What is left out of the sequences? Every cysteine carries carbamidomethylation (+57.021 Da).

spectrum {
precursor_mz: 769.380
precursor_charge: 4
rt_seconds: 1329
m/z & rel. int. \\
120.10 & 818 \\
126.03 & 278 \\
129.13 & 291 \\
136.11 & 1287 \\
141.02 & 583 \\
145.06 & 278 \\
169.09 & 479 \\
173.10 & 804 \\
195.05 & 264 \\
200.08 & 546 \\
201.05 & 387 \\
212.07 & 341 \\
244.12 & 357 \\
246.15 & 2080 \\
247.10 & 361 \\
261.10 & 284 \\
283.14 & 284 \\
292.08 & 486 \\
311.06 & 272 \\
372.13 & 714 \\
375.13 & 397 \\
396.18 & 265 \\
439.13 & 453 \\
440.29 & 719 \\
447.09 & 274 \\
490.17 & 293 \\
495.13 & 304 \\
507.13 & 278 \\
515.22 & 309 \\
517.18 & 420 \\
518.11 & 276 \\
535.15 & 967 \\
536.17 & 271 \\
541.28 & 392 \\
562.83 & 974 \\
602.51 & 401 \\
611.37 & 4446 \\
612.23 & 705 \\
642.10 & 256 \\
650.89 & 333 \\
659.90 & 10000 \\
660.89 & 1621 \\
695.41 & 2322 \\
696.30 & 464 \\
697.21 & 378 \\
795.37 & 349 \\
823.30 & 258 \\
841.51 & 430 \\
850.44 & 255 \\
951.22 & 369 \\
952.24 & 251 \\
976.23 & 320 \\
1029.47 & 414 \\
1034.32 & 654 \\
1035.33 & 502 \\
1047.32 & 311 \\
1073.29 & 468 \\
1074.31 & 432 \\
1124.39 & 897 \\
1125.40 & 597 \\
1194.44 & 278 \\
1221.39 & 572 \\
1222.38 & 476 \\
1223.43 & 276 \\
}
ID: TAAQYPGTGTVFYQTVAPPPTTQHQADAR (secure, 99%)
Modifications: none
Chemical formula: C136H204N38O44
Theoretical neutral mass: 3073.4894 Da
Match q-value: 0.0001
Source protein: LD41464p (Dmel\CG17002, Q7JQT8)
Position in protein: 196-224
Protein's organism: Drosophila melanogaster
Neutral mass: 3073.491 Da
Annotation:
- y(2), 246.15
- y(10), 1124.39
- y(10)^2, 562.83
- y(11), 1221.39
- y(11)^2, 611.37
- y(12)^2, 659.90
- y(13)^2, 695.41
- y(15)^2, 795.37
- b(2), 173.10
- b(3), 244.12
- b(4), 372.13
- b(5), 535.15
- b(11), 1047.32
- b(12), 1194.44
- b(5)-H2O, 517.18
- b(11)-H2O, 1029.47
- a(2), 145.06
- immonium F, 120.10
- immonium Y, 136.11
- b(5) 13C, 536.17
- y(10) 13C, 1125.40
- y(11) 13C, 1222.38

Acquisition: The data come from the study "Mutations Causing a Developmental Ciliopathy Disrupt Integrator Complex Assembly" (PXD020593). The study covers Drosophila melanogaster and Homo sapiens. Experimental condition: strain: S2. The peptides come from proteins digested with trypsin. Instrument used: Orbitrap Fusion. MS2 resolution: low (0.5 m/z tolerance).